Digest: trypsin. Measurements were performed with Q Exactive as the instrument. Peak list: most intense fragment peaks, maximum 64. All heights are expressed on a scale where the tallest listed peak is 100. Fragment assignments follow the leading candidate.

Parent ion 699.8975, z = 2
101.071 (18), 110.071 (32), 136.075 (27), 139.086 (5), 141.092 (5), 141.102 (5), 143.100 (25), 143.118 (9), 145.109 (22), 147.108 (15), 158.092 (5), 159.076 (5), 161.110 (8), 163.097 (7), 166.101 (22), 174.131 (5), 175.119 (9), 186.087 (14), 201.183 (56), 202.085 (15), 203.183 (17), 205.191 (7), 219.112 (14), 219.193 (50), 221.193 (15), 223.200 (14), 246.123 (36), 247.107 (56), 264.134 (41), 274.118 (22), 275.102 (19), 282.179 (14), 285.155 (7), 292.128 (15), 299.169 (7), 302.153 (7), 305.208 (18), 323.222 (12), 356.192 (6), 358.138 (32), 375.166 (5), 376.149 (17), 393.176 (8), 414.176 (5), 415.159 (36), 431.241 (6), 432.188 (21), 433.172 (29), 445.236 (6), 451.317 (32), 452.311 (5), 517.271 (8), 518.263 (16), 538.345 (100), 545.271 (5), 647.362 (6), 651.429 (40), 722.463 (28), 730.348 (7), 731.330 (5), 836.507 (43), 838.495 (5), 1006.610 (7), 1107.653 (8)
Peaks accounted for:
* 451.317 = y1 +K(itraq8)
* 538.345 = y2 +S
* 651.429 = y3 +I
* 722.463 = y4 +A
* 836.507 = y5 +N
* 1006.610 = y7 +GI
* 1107.653 = y8 +T
* 292.128 = b2 +QY
* 393.176 = b3 +T
* 274.118 = b2-18
* 275.102 = b2-17
* 375.166 = b3-18
* 376.149 = b3-17
* 432.188 = b4-18
* 433.172 = b4-17
* 545.271 = b5-18
* 730.348 = b7-18
* 731.330 = b7-17
* 101.071 = a1
* 264.134 = a2
* 158.092 = internal NA-28
* 159.076 = internal TG
* 186.087 = internal NA
* 285.155 = internal GIN
* 299.169 = internal INA
* 356.192 = internal GINA
* 136.075 = imm. Y
* 305.208 = intact tag
Best match: QYTGINAISK(itraq8)
Reliability: confident
Competing matches: none
Calculated mass: 1397.7821 Da
Mass error: -1.2 ppm
Share of listed intensity explained: 48%
Cleavages seen: 7 of 9
Order not fixed by the main ion series: Q1-Y2, G4-I5